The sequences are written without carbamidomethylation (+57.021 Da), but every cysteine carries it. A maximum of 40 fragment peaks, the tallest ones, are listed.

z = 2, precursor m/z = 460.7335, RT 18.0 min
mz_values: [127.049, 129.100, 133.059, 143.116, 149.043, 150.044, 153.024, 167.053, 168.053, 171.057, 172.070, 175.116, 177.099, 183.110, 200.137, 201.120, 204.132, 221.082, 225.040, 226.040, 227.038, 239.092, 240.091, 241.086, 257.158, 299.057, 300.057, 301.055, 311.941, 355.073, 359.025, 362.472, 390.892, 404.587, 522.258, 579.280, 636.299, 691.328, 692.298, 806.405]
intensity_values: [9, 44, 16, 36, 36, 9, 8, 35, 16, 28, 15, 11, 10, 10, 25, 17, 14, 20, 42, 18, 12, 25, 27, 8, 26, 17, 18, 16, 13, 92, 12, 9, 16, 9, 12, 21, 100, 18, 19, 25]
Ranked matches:
#1 GGGIGGGGGFGK | 99%
Elemental formula: C39H61N13O13 | Theoretical neutral mass: 919.4512 Da | Precursor mass error: +1.4 ppm | Species: Arabidopsis thaliana | Measured neutral mass: 919.452 Da | Order not shown by the fragments: G7-F10, G11-K12
Explained peaks: 204.132 [y2], 522.258 [y6], 579.280 [y7], 636.299 [y8], 806.405 [y10], 172.070 [b3], 129.100 [y1-H2O]

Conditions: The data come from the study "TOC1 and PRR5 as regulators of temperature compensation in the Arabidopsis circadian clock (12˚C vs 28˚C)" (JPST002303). This sample is of Arabidopsis thaliana origin. Digestion: trypsin. Spectra were recorded on Orbitrap Exploris 480 using HCD fragmentation.